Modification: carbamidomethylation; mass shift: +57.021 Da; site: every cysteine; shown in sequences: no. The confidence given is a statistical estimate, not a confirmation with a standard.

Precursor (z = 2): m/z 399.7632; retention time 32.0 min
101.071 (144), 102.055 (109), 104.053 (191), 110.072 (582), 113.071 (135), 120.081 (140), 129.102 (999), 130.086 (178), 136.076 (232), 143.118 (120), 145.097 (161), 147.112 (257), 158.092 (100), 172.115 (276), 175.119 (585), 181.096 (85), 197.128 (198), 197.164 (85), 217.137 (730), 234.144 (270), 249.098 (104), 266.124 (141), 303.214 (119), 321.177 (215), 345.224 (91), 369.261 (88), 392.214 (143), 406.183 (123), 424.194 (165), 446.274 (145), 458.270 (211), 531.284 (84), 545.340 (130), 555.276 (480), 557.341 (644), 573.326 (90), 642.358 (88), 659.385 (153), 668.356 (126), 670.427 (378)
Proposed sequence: KLVVSPR
How sure: 99%
Mods: none; Chemical formula: C36H67N11O9; Theoretical neutral mass: 797.5123 Da; Matched intensity: 21%; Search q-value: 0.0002; Order not shown by the fragments: V4-P6
Annotated peaks: 158.092 = y1-NH3+; 175.119 = y1+; 458.270 = y4+; 557.341 = y5+; 670.427 = y6+

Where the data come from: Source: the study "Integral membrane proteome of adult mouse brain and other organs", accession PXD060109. The origin of the sample is Mus musculus. Sample conditions: genotype: wild type; material: lung; extract: integral membrane fraction (carbonate-extracted); time: adult. The proteins underwent trypsin digestion.